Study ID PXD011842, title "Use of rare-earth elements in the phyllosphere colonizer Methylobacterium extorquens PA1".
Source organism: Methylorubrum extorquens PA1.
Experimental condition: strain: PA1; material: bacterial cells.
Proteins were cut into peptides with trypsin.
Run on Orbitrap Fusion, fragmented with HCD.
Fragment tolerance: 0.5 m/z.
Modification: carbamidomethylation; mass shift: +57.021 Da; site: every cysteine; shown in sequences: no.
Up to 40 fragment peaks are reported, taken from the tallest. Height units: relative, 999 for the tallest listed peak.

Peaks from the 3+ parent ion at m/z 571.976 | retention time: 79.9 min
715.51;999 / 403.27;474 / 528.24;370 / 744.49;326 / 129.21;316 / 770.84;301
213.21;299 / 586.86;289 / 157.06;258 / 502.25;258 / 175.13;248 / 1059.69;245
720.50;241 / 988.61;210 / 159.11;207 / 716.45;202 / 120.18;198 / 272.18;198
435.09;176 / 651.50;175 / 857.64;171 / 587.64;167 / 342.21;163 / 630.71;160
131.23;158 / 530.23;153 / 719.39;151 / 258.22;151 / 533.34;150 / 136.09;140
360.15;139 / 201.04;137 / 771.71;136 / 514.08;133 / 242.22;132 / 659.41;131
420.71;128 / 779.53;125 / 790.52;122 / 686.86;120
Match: (carb)-LQGAEIAMINKVPMR, probable
Modified residues: carbamylation on the N-terminus
Molecular formula: C73H128N22O21S2
Share of listed intensity explained: 55%
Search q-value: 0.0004
Stretches of unproven order: N10-K11, P13-M14
Explained peaks:
mz,ion
175.13,y1
403.27,y3
502.25,y4
744.49,y6
857.64,y7
988.61,y8
1059.69,y9
530.23,y9 2+
586.86,y10 2+
651.50,y11 2+
686.86,y12 2+
715.51,y13 2+
779.53,y14 2+
157.06,b1
342.21,b3
770.84,b14 2+
129.21,a1